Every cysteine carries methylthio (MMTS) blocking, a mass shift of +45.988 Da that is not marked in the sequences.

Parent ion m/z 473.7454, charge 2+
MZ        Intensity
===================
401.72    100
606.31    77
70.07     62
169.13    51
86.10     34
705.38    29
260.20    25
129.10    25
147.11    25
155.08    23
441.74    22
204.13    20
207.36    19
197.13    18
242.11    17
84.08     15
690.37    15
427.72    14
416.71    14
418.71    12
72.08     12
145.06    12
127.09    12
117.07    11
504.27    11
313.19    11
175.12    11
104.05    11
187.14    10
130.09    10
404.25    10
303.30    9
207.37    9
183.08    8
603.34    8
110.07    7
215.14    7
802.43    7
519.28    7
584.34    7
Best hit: SGPVSDSLGK - confident
Modified residues: none
Molecular formula: C39H67N11O16
Precursor error: -0.5 ppm
Backbone bonds with an ion: 7 of 9
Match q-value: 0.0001
Neutral mass: 945.476 Da
Explained peaks:
- 401.72: y8 2+
- 606.31: y6
- 70.07: immonium P
- 169.13: internal PV-CO
- 86.10: immonium L/I
- 705.38: y7
- 129.10: y1-H2O
- 147.11: y1
- 155.08: internal GP
- 204.13: y2
- 197.13: internal PV
- 242.11: b3
- 84.08: immonium K-NH3
- 72.08: immonium V
- 145.06: b2
- 127.09: internal GP-CO
- 117.07: a2
- 130.09: y1-NH3
- 404.25: y4
- 802.43: y8
- 519.28: y5

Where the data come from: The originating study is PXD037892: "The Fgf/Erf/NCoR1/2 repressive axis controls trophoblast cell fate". Sample origin: Mus musculus. Experimental condition: strain: TSGFP trophoblast stem cell line; material: trophoblast stem cells; genotype: Tbl1x-3xFlag overexpression; treatment: PD0325901; dose: 3 µM; extract: anti-FLAG co-immunoprecipitation of nuclear extract, on-bead digest; method: Q Exactive HF. Proteins were proteolysed with trypsin. Fragmentation mode: HCD.